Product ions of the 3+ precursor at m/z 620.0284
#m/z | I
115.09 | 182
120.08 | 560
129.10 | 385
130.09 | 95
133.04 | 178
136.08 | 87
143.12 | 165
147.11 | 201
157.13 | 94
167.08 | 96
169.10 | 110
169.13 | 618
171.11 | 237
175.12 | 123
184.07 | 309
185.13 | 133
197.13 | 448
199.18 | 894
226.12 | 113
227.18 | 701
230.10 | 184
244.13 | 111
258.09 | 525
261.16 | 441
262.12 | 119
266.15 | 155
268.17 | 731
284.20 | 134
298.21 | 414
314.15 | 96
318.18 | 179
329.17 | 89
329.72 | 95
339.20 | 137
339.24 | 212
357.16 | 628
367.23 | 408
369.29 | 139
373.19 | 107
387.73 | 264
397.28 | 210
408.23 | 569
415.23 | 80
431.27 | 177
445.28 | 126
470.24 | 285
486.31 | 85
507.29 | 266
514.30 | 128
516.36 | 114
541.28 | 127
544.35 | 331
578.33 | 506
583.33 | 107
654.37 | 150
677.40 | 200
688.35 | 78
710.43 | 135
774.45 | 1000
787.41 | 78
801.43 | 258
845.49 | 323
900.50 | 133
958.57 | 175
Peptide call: LLAVFPC(cam)VLAPVAVFNK - 99%
Chemical formula: C90H144N20O20S
Calculated mass: 1857.0586 Da
Precursor error: +2.5 ppm
Explained intensity: 86%
Cleavages seen: 14 of 16
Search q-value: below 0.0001
From protein: Eukaryotic translation initiation factor 5B (NCU05270, Q7S829)
Protein's organism: Neurospora crassa
Observed mass: 1857.063 Da
Fragment matches: 774.45 y7, 199.18 a2, 268.17 int APV, 227.18 b2, 357.16 int PC(cam)V, 169.13 int PV-CO, 408.23 y3, 120.08 Imm-F, 258.09 int PC(cam), 578.33 y5, 197.13 int PV, 261.16 y2, 298.21 b3, 367.23 int PVAV, 129.10 y1-H2O, 544.35 b5, 845.49 y8, 470.24 int PC(cam)VL, 507.29 y4, 387.73 y7^2+, 801.43 b7, 171.11 int AV, 397.28 b4, 147.11 y1, 677.40 y6, 230.10 int PC(cam)-CO, 318.18 int AVF, 133.04 Imm-C(cam), 431.27 int LAVF, 958.57 y9, 143.12 int AV-CO, 369.29 a4, 339.20 y6^2+, 284.20 int LAV, 900.50 b8, 185.13 int LA, 514.30 int PVAVF, 541.28 int PC(cam)VLA, 262.12 int FN, 516.36 a5, 244.13 y2-NH3, 169.10 int AP, 373.19 int C(cam)VL, 130.09 y1-NH3, 157.13 int LA-CO, 415.23 int AVFP

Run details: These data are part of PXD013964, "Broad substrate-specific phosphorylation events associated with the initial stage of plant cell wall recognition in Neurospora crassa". Organism(s): Neurospora crassa. Recorded for this sample: strain: FGSC 2489; genotype: wild type; medium: Vogel's salts, pre-grown on 2% sucrose; treatment: D-xylose; dose: 2 mM; time: 2 minute. Proteins were proteolysed with trypsin. Acquisition was done on Q Exactive.